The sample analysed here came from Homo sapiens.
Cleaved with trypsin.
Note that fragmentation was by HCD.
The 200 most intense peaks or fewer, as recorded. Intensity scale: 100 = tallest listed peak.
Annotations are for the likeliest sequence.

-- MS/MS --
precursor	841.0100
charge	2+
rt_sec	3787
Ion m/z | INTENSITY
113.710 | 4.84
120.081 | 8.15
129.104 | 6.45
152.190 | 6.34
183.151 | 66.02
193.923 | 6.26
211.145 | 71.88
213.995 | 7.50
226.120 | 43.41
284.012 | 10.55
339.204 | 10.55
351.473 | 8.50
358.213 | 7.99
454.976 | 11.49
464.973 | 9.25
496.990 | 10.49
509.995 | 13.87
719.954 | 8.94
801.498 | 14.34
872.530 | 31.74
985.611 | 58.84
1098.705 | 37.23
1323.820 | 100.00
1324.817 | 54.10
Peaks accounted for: y12+ (1323.820), b2+ (211.145), a2+ (183.151), y9+ (985.611), y12+ isotope (1324.817), internal PQ (226.120), y10+ (1098.705), y8+ (872.530), y7+ (801.498), internal PQI (339.204), F immonium (120.081), b3+ (358.213)
Putative peptide: PLFPQILASIELLAR (prob. 90%)
Mods: none
Molecular formula: C80H133N19O20
Share of listed intensity explained: 83%
Species: Homo sapiens
Observed mass: 1680.005 Da